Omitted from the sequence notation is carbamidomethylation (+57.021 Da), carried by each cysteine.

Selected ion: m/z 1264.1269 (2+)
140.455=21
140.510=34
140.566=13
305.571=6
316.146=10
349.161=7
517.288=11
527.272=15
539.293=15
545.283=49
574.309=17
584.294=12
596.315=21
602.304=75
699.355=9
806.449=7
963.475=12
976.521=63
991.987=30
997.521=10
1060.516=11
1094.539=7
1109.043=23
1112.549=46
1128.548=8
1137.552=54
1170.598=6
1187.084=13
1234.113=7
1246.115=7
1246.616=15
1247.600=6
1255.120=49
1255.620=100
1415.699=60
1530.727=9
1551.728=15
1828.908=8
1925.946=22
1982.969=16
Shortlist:
1. GPVGPHGPP(ox)GKDGTSGHP(ox)GPIGPP(ox)GPR, weak, 55%
Assigned peaks: 349.161 internal GPHG, 517.288 a6, 527.272 b6-H2O, 539.293 y5, 545.283 b6, 574.309 a7, 584.294 b7-H2O, 596.315 y6, 602.304 b7, 699.355 b8, 806.449 y8, 963.475 y20^2, 976.521 y10, 991.987 y21^2, 997.521 b11, 1060.516 y22^2, 1094.539 b12-H2O, 1109.043 y23^2, 1112.549 b12, 1128.548 b25^2, 1137.552 y24^2, 1170.598 y12, 1187.084 y25^2, 1255.120 parent-H2O^2, 1255.620 parent-NH3^2, 1415.699 y15, 1530.727 y16, 1551.728 b17, 1828.908 y19, 1925.946 y20, 1982.969 y21

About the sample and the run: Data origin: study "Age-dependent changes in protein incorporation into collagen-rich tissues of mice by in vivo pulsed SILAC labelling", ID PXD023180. organism=Mus musculus. Sample conditions: treatment: pulsed SILAC heavy lysine diet. The enzyme used for digestion was trypsin. MS2 fragmentation method: HCD.